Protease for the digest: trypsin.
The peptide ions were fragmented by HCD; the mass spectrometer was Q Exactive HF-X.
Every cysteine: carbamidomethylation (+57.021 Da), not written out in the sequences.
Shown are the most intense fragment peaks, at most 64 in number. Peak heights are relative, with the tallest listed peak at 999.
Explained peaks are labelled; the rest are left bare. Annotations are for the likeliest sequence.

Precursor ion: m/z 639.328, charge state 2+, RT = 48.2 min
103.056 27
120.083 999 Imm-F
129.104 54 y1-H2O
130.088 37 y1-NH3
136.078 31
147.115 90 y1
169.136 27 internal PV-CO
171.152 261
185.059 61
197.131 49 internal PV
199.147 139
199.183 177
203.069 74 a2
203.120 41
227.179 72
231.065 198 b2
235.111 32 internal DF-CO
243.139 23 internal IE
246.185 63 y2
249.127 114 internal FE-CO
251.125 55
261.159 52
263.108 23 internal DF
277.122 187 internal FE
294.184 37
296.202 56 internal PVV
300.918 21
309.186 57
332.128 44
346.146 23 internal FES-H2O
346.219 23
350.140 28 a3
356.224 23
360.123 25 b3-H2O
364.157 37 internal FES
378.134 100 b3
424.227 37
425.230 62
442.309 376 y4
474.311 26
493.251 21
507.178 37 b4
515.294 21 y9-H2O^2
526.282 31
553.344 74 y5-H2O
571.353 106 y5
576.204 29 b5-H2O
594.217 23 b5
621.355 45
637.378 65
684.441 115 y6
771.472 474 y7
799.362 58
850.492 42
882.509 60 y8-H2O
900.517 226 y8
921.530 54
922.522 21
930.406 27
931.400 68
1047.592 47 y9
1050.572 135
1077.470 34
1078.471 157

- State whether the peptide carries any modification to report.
  None to report.

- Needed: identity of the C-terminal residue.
  Lysine (K)

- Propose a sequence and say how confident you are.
  1) DDFESIEPVVK, 0.99
Further peaks fit a co-eluting peptide: VVFMDSSTDFK/2 at m/z 638.31, with b2 199.147, y2 294.184, b3 346.219, y7 799.362, y8 930.406, y9 1077.470